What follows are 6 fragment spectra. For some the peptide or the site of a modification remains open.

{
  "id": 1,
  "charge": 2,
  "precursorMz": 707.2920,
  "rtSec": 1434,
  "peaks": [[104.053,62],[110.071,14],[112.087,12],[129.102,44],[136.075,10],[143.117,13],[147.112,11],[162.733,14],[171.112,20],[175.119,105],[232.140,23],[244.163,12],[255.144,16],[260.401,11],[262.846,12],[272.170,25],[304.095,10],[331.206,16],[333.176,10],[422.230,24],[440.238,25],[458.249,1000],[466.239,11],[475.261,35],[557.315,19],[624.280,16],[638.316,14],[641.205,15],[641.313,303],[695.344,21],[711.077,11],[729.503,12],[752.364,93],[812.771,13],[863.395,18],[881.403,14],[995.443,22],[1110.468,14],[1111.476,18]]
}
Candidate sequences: {"DGMDNQ[Deamidated]GGYGSVGR": 0.80, "DGMDN[Deamidated]QGGYGSVGR": 0.15}
From protein: Heterogeneous nuclear ribonucleoprotein H3 (HNRNPH3, P31942)
Fragment ions (top candidate):
ion	m/z
y(1)	175.119
y(8)	752.364
M immonium	104.053
y(5)	475.261
y(2)	232.140
y(10)	995.443
y(7)	695.344
y(9)-H2O	863.395
y(11) M+1	1111.476
y(3)	331.206
y(6)	638.316
y(11)	1110.468
y(9)	881.403
R-NH3 immonium	112.087
b(3)	304.095
Y immonium	136.075

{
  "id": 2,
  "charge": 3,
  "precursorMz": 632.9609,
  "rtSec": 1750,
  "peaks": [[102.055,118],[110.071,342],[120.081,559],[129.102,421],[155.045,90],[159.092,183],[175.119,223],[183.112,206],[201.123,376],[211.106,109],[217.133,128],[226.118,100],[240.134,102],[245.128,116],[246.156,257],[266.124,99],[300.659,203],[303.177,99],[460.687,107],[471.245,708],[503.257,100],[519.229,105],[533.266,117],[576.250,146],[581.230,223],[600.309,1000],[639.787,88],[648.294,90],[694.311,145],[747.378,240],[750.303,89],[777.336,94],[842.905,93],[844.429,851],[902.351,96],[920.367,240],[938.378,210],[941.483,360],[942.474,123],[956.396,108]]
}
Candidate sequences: {"EVGGGHGC[Propionamide]TSPPFPQEAR": 0.40}
Fragment ions:
ion	m/z
y(5)	600.309
y(7)	844.429
y(8) 2+	471.245
F immonium	120.081
a(2)	201.123
y(8)	941.483
H immonium	110.071
y(2)	246.156
y(6)	747.378
y(1)	175.119
b(10)-H2O	938.378
y(5) 2+	300.659
b(7)-H2O	576.250
internal-PF-CO	217.133
a(1)	102.055
internal-PF	245.128
b(2)-H2O	211.106
b(10)	956.396
b(6)-H2O	519.229
internal-PQ	226.118
y(4)	503.257
b(8)-H2O	750.303

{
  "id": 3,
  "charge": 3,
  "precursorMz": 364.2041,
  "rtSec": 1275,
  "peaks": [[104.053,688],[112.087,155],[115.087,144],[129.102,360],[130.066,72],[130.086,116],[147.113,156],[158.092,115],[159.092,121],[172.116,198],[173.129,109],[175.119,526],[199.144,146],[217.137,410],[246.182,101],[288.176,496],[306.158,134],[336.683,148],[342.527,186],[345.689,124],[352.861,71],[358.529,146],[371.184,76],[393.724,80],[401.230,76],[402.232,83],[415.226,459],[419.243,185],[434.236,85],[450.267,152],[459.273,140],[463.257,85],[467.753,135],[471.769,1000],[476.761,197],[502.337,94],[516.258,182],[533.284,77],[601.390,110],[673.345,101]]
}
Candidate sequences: {"RRLMN[Deamidated]LMR": 0.50, "R[Deamidated]RLMNLMR": 0.15, "RR[Deamidated]LMNLMR": 0.15}
Fragment ions (top candidate):
ion	m/z
M immonium	104.053
y(1)	175.119
y(3)	419.243
y(4)-H2O	516.258
R-NH3 immonium	112.087
b(5) 2+	336.683
precursor-NH3 3+	358.529
y(7) 2+	467.753
y(2)	306.158
y(1)-NH3	158.092
y(3)-H2O	401.230

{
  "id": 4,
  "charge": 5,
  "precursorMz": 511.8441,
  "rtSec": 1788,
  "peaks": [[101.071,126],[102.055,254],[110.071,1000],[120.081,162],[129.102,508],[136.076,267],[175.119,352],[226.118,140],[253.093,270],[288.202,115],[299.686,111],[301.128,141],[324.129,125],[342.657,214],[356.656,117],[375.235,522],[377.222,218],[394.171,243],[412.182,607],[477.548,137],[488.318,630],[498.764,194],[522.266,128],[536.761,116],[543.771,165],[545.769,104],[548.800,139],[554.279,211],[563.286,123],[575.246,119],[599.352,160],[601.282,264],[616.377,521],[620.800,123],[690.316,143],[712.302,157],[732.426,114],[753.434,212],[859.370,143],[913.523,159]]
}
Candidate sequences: {"ADKD[Dehydrated]YHFKVDNDENEHQLSLR": 0.45, "AD[Dehydrated]KDYHFKVDNDENEHQLSLR": 0.45}
From protein: Nucleophosmin (NPM1, P06748)
Fragment ions (top candidate):
ion	m/z
H immonium	110.071
y(4)	488.318
b(4)	412.182
y(3)	375.235
y(5)	616.377
y(1)	175.119
Y immonium	136.076
b(10) 2+	601.282
E immonium	102.055
b(4)-H2O	394.171
y(6) 2+	377.222
y(6)	753.434
y(9)-H2O 2+	554.279
y(8) 2+	498.764
b(9) 2+	543.771
F immonium	120.081
y(5)-NH3	599.352
b(6)	712.302
b(7)	859.370
internal-YH	301.128
internal-KD[Dehydrated]	226.118
b(12) 3+	477.548
Q immonium	101.071
y(9) 2+	563.286
y(10) 2+	620.800
b(5)	575.246
b(6) 2+	356.656
y(2)	288.202
y(5)-H2O 2+	299.686

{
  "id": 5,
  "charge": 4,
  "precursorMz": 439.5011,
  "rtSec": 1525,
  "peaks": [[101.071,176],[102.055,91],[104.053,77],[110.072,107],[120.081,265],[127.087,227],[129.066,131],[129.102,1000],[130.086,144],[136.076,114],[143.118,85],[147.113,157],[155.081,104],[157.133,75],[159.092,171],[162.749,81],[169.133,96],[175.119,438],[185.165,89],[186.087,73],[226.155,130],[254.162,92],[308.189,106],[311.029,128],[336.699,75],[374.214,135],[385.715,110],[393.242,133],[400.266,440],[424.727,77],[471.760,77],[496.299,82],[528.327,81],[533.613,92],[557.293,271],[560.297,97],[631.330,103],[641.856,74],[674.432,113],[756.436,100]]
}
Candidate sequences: {"RPKNFGIGQDIQPKR isolated at M+1": 0.99}
Mods: none | From protein: Large ribosomal subunit protein eL8 (RPL7A, P62424)
Fragment ions:
ion	m/z
y(3)	400.266
y(1)	175.119
b(10) 2+	557.293
F immonium	120.081
Q immonium	101.071
y(6)	756.436
b(2)	254.162
b(4)	496.299
y(4)	528.327

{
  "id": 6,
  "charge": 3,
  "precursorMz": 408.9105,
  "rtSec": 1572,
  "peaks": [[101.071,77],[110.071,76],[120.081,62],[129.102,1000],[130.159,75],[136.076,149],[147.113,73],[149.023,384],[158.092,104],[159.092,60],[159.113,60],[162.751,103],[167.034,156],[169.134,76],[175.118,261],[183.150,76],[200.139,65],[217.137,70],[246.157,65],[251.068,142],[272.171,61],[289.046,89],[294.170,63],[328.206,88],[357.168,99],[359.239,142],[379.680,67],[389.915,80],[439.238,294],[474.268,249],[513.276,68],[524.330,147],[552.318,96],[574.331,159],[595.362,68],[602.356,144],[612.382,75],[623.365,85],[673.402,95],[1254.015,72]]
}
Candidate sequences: {"[Delta:H(2)C(2)]-RGAQLAKDIAR": 0.75}
Fragment ions:
ion	m/z
b(4)	439.238
y(1)	175.118
y(4)	474.268
a(5)	524.330
y(5)	602.356
y(3)	359.239
y(1)-NH3	158.092
b(5)	552.318
y(6)	673.402
b(6)	623.365
Q immonium	101.071
a(6)	595.362
y(2)	246.157

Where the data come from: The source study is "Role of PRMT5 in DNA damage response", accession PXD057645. Species: Homo sapiens. The study examines PRMT5, a symmetric arginine dimethyltransferase, and its interacting nuclear and mitochondrial proteins in human cells, and evaluates arginine methylation of these partners. Cleavage enzyme: trypsin. Acquired on Orbitrap Exploris 240 with HCD.